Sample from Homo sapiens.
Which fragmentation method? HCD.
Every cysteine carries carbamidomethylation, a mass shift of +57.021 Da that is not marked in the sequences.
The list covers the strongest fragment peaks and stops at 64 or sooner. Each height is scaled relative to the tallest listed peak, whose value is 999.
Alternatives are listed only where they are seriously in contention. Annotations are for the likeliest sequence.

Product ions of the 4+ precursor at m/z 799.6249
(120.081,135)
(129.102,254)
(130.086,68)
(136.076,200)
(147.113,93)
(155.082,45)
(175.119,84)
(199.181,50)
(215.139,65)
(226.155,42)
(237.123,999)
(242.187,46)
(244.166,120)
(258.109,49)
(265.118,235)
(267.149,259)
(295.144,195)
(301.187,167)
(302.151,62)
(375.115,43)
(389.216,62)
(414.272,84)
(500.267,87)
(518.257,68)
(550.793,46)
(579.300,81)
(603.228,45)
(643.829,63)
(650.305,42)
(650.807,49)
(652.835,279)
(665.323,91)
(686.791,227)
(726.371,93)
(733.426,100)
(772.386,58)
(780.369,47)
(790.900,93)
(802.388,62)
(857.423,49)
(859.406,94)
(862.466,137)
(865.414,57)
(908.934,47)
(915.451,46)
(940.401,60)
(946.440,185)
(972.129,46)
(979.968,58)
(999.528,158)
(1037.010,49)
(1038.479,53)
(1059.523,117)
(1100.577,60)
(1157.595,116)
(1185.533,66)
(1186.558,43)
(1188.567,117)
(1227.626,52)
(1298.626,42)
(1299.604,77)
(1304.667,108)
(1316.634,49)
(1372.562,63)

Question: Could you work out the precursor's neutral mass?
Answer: From (m/z − 1.00728) × 4 we get 3194.470 Da.

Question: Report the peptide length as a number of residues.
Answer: It contains 30 residues.

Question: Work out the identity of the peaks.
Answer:
y1 +K 147.113
y3 +NQ 389.216
y4 +E 518.257
y5 +F 665.323
y6 +H 802.388
y7 +G 859.406
y8 +S 946.440
y9 +L 1059.523
y10 +E 1188.567
y11 +Q 1316.634
y14++ +GGL 772.386
y16++ +GE 865.414
y17++ +S 908.934
y19++ +AA 979.968
b2 +TY 265.118
y1-H2O 129.102
y1-NH3 130.086
y11-H2O 1298.626
y11-NH3 1299.604
y11-NH3++ 650.305
a2 237.123
int. LK 242.187
int. QE 258.109
int. DGSD 375.115
imm. F 120.081
imm. Y 136.076
y11-NH3++ isotope 650.807

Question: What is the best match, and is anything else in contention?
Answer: TYEDGSDDLKLAASGEGGLQELSGHFENQK (0.99)

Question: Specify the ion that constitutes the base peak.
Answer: m/z 237.123 is due to a2, that is, the first 2 residues (TY), charge 1+, minus CO.

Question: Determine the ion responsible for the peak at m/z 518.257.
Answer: m/z 518.257 is due to y4, that is, the last 4 residues (ENQK), charge 1+.

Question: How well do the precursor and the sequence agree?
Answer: The expected m/z is 799.6233, making the error +2.0 ppm.